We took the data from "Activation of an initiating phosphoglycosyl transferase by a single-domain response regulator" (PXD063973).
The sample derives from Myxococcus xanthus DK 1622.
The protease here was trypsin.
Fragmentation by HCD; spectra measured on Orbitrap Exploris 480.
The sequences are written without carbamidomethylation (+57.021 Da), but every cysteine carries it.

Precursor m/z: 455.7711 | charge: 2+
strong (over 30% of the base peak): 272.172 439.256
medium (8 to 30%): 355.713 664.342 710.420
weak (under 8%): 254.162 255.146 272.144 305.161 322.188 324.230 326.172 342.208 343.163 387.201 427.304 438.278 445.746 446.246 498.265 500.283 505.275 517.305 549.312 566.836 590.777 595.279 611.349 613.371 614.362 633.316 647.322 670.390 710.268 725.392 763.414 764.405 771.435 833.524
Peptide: SLPILDPR (99%)
Formula: C41H71N11O12 | Calculated mass: 909.5284 Da | Backbone bonds with an ion: 5 of 7 | Protein: Response regulator/chemotaxis protein CheW (MXAN_6032, Q1CZK6) | Protein positions: 257-264 | Neutral mass: 909.528 Da | Residues whose order the peaks leave open: S1-L2, P7-R8
Fragment matches: y2-H2O (254.16), y2-NH3 (255.15), y2 (272.17), LPI internal (324.23), LDP internal (326.17), y6++ (355.71), y3 (387.20), PILD internal (439.26), y4 (500.28), y5 (613.37), y6 (710.42)